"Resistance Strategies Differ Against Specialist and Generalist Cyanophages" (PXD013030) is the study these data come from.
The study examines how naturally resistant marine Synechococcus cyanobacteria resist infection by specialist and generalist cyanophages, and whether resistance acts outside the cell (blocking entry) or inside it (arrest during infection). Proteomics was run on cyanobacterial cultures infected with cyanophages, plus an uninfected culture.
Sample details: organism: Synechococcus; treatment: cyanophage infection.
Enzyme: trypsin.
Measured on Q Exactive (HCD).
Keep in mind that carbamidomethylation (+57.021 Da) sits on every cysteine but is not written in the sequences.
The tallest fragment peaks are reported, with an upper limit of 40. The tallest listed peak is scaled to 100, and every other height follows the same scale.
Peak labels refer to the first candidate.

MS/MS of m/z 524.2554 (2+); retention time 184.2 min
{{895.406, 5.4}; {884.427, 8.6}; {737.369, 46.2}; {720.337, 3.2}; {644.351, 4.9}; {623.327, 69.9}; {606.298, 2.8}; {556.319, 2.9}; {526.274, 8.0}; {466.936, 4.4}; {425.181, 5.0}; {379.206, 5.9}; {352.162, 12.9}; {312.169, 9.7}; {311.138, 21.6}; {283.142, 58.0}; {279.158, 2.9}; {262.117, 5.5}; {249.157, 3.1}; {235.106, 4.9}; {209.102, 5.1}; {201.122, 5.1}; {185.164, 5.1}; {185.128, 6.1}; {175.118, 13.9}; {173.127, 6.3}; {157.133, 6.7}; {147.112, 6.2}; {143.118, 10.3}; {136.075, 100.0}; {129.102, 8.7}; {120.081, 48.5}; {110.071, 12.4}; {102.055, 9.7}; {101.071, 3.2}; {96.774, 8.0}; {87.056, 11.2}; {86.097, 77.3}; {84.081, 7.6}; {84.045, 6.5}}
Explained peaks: y(1) +R (175.118); y(3) +FG (379.206); y(4) +F (526.274); y(5) +P (623.327); y(5)^2+ (312.169); y(6) +N (737.369); y(7) +F (884.427); b(2) +YF (311.138); b(3) +N (425.181); y(5)-17 (606.298); y(6)-17 (720.337); a(2) (283.142); int FN (262.117); int FFG (352.162); immonium N (87.056); immonium F (120.081); immonium Y (136.075)
Likeliest peptide: YFNPFFGR
Estimated confidence: 99%
Chemical formula: C53H66N12O11
Calculated monoisotopic mass: 1046.4974 Da
Precursor mass error: -1.1 ppm
Share of listed intensity explained: 67%
Backbone bonds with an ion: 6 of 7
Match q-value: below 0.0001
Residues the ladder does not order: F6-G7